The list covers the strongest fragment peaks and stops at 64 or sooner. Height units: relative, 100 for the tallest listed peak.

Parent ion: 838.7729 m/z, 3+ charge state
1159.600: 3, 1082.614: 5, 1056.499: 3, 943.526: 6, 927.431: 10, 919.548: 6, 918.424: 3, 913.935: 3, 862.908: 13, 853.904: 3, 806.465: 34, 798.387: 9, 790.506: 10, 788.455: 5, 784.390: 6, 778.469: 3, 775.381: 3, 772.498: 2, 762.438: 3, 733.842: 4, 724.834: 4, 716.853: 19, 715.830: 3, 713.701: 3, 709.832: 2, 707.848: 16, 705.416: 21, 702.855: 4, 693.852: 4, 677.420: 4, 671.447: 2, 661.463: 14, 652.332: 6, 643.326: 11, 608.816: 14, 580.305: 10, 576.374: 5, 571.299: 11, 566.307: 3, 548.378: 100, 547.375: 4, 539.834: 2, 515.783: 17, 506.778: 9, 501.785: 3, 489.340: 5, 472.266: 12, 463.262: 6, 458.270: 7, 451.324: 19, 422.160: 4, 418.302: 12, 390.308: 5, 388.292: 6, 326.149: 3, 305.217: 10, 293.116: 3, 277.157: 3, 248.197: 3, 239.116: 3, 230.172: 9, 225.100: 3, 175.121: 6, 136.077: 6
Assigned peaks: 451.324 y1 +K[TMTpro], 548.378 y2 +P, 661.463 y3 +L, 790.506 y4 +E, 919.548 y5 +E, 1082.614 y6 +Y, 418.302 b1 +[TMTpro]-I, 489.340 b2 +A, 576.374 b3 +S, 705.416 b4 +E, 806.465 b5 +T, 943.526 b6 +H, 472.266 b6++, 515.783 b7++ +S, 1159.600 b8 +E, 580.305 b8++, 608.816 b9++ +G, 652.332 b10++ +S, 716.853 b11++ +E, 798.387 b12++ +Y, 862.908 b13++ +E, 927.431 b14++ +E, 772.498 y4-H2O, 788.455 b5-H2O, 463.262 b6-H2O++, 506.778 b7-H2O++, 571.299 b8-H2O++, 643.326 b10-H2O++, 707.848 b11-H2O++, 853.904 b13-H2O++, 918.424 b14-H2O++, 390.308 a1, 677.420 a4, 778.469 a5, 225.100 internal-HS, 239.116 internal-TH, 293.116 internal-EY, 326.149 internal-THS, 422.160 internal-EYE, 136.077 immonium Y, 305.217 tag ion
Putative peptide: [TMTpro]-IASETHSEGSEYEELPK[TMTpro]
How sure: 99%
PTMs: a TMTpro tag on the N-terminus and a TMTpro tag on K17; Chemical formula: C97[13C]14H174N22[15N]4O39; Precursor mass error: +7.4 ppm; Share of listed intensity explained: 83%; Bonds covered: 16 of 16; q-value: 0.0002; From protein: Proline-rich coiled-coil 2B (Prrc2b, F8WHT3); Organism: Mus musculus; Order taken from the database: none

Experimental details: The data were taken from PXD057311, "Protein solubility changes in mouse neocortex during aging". Sample origin: Mus musculus. Neocortex tissue fractions run on short gels, in-gel trypsin digestion, TMT 18-plex labelling, pooling, basic pH reverse phase fractionation, nano C18 LC-MS/MS (90 min gradient) in data-dependent HCD mode on an Orbitrap. The sample: run type: fraction series; material: neocortex; fraction: basic pH fraction 42. The peptides come from proteins digested with trypsin. Instrument used: Orbitrap Exploris 480. Fragmentation used: HCD.